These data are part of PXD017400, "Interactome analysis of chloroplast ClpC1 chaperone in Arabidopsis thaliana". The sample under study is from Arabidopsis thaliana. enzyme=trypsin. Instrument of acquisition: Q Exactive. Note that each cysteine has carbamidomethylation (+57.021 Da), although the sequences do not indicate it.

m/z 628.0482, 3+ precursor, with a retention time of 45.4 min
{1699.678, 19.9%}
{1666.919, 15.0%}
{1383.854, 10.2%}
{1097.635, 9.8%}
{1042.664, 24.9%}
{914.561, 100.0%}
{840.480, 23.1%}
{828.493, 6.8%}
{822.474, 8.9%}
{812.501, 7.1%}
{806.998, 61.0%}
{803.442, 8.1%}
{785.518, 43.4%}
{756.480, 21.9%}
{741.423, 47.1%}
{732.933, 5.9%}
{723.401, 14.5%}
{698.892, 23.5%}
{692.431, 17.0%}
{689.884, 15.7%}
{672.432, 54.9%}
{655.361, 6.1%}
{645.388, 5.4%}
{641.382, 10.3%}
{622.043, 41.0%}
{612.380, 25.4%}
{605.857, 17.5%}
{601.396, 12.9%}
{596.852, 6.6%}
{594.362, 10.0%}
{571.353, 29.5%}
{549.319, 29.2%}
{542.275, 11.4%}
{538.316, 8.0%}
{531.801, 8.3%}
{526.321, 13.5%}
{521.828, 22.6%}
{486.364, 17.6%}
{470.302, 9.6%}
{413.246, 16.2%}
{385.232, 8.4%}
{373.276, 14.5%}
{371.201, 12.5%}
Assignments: [(373.28, "y3 +LLK"), (486.36, "y4 +I"), (601.40, "y5 +D"), (672.43, "y6 +A"), (785.52, "y7 +I"), (914.56, "y8 +E"), (1042.66, "y9 +K"), (521.83, "y9++"), (571.35, "y10++ +V"), (1383.85, "y12 +LE"), (692.43, "y12++"), (756.48, "y13++ +K"), (807.00, "y14++ +T"), (371.20, "b3 +(fo)-QLT"), (612.38, "b5 +KL"), (741.42, "b6 +E"), (840.48, "b7 +V"), (1097.64, "b9 +KE"), (549.32, "b9++"), (605.86, "b10++ +I"), (641.38, "b11++ +A"), (698.89, "b12++ +D"), (594.36, "b5-H2O"), (723.40, "b6-H2O"), (822.47, "b7-H2O"), (596.85, "b10-H2O++"), (689.88, "b12-H2O++"), (622.04, "prec-H2O+++"), (470.30, "internal KLEV")]
Peptide call: (fo)-QLTKLEVKEIADILLK
Certainty: very likely
Calculated mass: 1881.1187 Da; Mass error: +2.2 ppm; Share of listed intensity explained: 84%; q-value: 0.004; Measured neutral mass: 1881.123 Da